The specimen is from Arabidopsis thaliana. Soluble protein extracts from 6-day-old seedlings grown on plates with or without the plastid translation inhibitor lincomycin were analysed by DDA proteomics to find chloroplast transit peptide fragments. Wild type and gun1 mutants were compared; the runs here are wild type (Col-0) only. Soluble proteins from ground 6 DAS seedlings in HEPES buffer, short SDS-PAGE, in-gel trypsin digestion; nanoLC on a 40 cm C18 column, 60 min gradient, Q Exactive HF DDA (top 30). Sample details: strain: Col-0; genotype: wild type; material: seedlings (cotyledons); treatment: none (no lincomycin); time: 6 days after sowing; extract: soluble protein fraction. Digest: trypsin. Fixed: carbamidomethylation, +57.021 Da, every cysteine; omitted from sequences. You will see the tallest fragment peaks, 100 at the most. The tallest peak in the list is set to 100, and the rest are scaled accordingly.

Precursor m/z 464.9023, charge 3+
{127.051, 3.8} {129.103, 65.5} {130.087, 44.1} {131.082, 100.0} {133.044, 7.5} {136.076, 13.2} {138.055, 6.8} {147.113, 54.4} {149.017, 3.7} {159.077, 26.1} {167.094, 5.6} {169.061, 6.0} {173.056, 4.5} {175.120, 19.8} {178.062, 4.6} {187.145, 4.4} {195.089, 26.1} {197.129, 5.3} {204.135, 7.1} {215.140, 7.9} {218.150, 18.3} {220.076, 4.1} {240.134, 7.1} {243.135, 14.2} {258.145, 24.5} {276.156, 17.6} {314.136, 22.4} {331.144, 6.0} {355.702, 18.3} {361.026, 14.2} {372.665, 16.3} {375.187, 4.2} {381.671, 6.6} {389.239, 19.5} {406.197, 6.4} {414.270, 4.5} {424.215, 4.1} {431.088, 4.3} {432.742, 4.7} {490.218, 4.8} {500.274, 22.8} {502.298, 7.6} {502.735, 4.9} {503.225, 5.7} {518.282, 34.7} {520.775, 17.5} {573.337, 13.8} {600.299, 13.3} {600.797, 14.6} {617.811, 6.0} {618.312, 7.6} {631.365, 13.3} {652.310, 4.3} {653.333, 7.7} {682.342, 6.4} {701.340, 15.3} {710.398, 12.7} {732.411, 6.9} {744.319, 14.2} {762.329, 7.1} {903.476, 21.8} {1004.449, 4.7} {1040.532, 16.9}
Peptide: SAGHHGNTIELEK
Probability: 99%
Molecular formula: C58H93N19O21
Monoisotopic mass: 1391.6793 Da
Bonds covered: 10 of 12
Fragment ions: 129.103 (y1-H2O); 130.087 (y1-NH3); 131.082 (a2); 147.113 (y1); 159.077 (b2); 167.094 (internal-GH-CO); 187.145 (internal-TI-CO); 195.089 (internal-GH); 197.129 (internal-TI-H2O); 215.140 (internal-TI); 243.135 (internal-IE); 258.145 (y2-H2O); 276.156 (y2); 331.144 (b7^2+); 372.665 (b8-H2O^2+); 381.671 (b8^2+); 389.239 (y3); 490.218 (b5); 500.274 (y4-H2O); 502.735 (b10^2+); 518.282 (y4); 520.775 (y9^2+); 617.811 (y11^2+); 618.312 (y11^2+ iso1); 631.365 (y5); 653.333 (y12^2+); 732.411 (y6); 744.319 (b8-H2O); 762.329 (b8); 903.476 (y8); 1004.449 (b10); 1040.532 (y9)